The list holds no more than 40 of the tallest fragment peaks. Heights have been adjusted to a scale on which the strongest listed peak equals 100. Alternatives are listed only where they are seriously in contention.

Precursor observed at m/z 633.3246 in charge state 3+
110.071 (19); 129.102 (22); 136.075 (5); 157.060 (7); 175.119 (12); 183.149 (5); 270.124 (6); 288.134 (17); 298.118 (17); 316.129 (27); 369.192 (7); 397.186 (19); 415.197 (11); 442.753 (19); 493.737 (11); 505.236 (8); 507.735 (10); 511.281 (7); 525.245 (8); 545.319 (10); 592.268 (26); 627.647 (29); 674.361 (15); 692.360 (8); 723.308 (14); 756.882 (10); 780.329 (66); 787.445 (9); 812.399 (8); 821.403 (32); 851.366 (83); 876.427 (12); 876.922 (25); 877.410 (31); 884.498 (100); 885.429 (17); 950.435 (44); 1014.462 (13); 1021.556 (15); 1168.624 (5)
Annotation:
immonium H	110.071
y1	175.119
internal-EW-CO	288.134
internal-EW-H2O	298.118
internal-EW	316.129
y7^2	442.753
b8^2	507.735
y8^2	511.281
y4	545.319
precursor-NH3^3	627.647
y5	674.361
y11^2	692.360
y12^2	756.882
y6	787.445
y13-H2O^2	812.399
y13^2	821.403
y14-H2O^2	876.427
y14-NH3^2	876.922
b7	877.410
y7	884.498
y14^2	885.429
b8	1014.462
y8	1021.556
y9	1168.624
Top hit: KQEESQFHPLEWLAR (prob. 0.99)
Molecular formula: C86H128N24O25
Intensity explained: 58%
Cleavages seen: 11 of 14
From protein: E3 ubiquitin-protein ligase RNF213 (RNF213, Q63HN8)
Location: 3592-3606
Measured neutral mass: 1896.952 Da
Residues whose order the peaks leave open: S5-Q6, W12-A14

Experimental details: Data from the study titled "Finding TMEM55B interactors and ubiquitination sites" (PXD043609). organism=Homo sapiens. The study asks how the lysosomal protein TMEM55B coordinates cellular responses to oxidative stress. GFP-tagged TMEM55B (wild type or the PPXY-motif mutant P66A) was immunoprecipitated from U2OS cells treated with or without sodium arsenite, and the interactors and ubiquitination sites of TMEM55B were identified by mass spectrometry. Sample details: strain: U2OS; material: cells; genotype: overexpression of TMEM55B-GFP; extract: GFP immunoprecipitation, gel bands. Digestion of the proteins employed trypsin. Measured on Orbitrap Fusion Lumos (HCD).